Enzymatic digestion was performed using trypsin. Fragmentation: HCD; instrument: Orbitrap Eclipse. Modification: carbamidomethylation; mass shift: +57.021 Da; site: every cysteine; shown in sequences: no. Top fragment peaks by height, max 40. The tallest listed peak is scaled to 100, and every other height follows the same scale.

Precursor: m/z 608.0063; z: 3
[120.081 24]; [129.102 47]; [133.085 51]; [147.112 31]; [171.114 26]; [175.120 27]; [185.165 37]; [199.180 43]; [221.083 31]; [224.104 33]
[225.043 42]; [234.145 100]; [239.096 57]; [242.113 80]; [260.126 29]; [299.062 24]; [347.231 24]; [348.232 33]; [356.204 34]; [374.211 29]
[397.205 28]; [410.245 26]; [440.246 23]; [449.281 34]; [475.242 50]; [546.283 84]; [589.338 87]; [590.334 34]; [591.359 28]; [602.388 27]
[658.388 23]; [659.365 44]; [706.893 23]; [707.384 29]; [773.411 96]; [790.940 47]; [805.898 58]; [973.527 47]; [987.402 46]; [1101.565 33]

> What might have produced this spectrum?
AGLPAPTIQSLNLAWNR (99%)

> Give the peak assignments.
m/z 175.12: y1 +R
m/z 475.24: y3 +WN
m/z 546.28: y4 +A
m/z 659.37: y5 +L
m/z 773.41: y6 +N
m/z 973.53: y8 +SL
m/z 706.89: y12++
m/z 790.94: y14++ +PA
m/z 410.25: b5
m/z 590.33: b7-H2O

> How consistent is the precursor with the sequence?
The expected m/z is 608.0038, making the error +4.0 ppm.

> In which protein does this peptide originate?
Tsukushi (TSKU, Q8WUA8), residues 179 to 195.

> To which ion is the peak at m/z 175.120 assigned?
What appears at m/z 175.120 is y1, namely the last residue (R), charge 1+.